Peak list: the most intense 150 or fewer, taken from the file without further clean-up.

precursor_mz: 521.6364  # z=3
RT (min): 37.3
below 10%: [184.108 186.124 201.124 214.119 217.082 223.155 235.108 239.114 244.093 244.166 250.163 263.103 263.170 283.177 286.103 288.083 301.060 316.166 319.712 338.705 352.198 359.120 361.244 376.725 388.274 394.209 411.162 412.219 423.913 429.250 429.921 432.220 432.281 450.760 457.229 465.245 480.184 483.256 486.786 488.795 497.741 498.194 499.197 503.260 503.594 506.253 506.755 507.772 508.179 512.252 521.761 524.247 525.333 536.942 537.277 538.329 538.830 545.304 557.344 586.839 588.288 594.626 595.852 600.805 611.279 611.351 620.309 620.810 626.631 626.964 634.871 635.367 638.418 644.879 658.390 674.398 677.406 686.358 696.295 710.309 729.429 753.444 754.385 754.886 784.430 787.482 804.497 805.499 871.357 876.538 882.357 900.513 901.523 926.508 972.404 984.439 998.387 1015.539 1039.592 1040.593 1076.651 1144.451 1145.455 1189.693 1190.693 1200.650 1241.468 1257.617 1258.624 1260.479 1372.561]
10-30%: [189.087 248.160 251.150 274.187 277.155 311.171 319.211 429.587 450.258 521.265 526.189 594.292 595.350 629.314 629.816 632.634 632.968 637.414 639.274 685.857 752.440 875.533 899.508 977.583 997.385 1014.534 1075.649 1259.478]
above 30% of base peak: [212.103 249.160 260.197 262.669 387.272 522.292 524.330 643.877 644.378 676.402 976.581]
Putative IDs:
- YIPNVTAKPFALTK	99%
Formula: C75H119N17O19
Error: +0.4 ppm
Bonds covered: 10 of 13
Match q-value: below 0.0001
Protein: Fatty acid synthase subunit beta (CTHT_0037750, G0S867)
Position in protein: 2042-2055
What each peak is: y(2) (248.16); a(2) (249.16); a(2) M+1 (250.16); b(2) (277.16); internal PNV (311.17); internal PFA (316.17); y(6)^2 (338.71); y(3) (361.24); internal PNVT (412.22); internal PFAL (429.25); y(12)^3 (429.59); y(12)^3 M+1 (429.92); y(4) (432.28); internal PNVTA (483.26); y(9)^2 (488.80); y(10)^2 (538.33); y(10)^2 M+1 (538.83); y(11)-NH3^2 (586.84); y(11)^2 (595.35); y(11)^2 M+1 (595.85); internal PNVTAK (611.35); y(12)-H2O^2 (634.87); y(12)-NH3^2 (635.37); y(12)^2 (643.88); y(12)^2 M+1 (644.38); y(12)^2 M+2 (644.88); y(6)-H2O (658.39); y(6) (676.40); y(6) M+1 (677.41); y(7) (804.50); y(7) M+1 (805.50); y(8) (875.53); y(8) M+1 (876.54); y(9) (976.58); y(9) M+1 (977.58); y(10) (1075.65); y(10) M+1 (1076.65); y(11) (1189.69); y(11) M+1 (1190.69)

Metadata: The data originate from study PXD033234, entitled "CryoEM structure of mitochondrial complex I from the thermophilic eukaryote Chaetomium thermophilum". The sample was sourced from Thermochaetoides thermophila. Recorded for this sample: material: purified mitochondrial complex I. Digestion protease: trypsin. Spectra were recorded on Orbitrap Fusion Lumos using HCD fragmentation.